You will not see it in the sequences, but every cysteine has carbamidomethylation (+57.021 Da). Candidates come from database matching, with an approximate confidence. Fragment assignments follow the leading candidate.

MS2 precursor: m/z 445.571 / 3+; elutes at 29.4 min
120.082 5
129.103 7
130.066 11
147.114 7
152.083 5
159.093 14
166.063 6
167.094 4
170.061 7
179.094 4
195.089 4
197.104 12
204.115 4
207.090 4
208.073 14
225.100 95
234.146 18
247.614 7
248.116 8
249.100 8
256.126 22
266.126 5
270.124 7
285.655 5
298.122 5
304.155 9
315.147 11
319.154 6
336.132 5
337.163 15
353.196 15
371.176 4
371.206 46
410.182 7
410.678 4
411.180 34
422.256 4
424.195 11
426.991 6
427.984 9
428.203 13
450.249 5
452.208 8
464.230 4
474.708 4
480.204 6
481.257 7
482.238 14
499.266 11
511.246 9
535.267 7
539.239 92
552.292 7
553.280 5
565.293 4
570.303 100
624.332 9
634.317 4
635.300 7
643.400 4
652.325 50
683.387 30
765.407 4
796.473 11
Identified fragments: y1 +K 147.114, y2 +S 234.146, y3 +H 371.206, y4 +Q 499.266, y5 +A 570.303, y5^2 285.655, y6 +L 683.387, y7 +L 796.473, b2 +SH 225.100, b3 +W 411.180, b4 +Q 539.239, b4^2 270.124, b5 +L 652.325, b6 +L 765.407, y1-H2O 129.103, y3-H2O 353.196, y4-H2O 481.257, y4-NH3 482.238, y5-H2O 552.292, y5-NH3 553.280, b2-H2O 207.090, b5-H2O 634.317, b5-NH3 635.300, a2 197.104, a4 511.246, a5 624.332, internal QH 266.126, internal WQ 315.147, internal AQH 337.163, internal AQHS 424.195, internal LAQH 450.249, internal HWQ 452.208, internal HWQL 565.293, imm. W 159.093
Sequences that fit:
1. SHWQLLAQHSK | 0.99
Mods: none; Monoisotopic mass: 1333.6891 Da; Explained intensity: 77%; Cleavages seen: 9 of 10; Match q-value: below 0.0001; Protein match: Talin-1 isoform X1 (LOC113499982, A0A7E5W6Y1); Taxon: Trichoplusia ni; Precursor neutral mass: 1333.691 Da

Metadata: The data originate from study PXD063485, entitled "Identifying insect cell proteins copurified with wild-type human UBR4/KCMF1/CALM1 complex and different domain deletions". Sample from Trichoplusia ni. Sample details: strain: High Five cells; material: purified recombinant human UBR4/KCMF1/CALM1 complex with copurified insect proteins; extract: HisTrap affinity and size-exclusion purification. Digestion was done with trypsin. Acquired on Orbitrap Exploris 480 with HCD.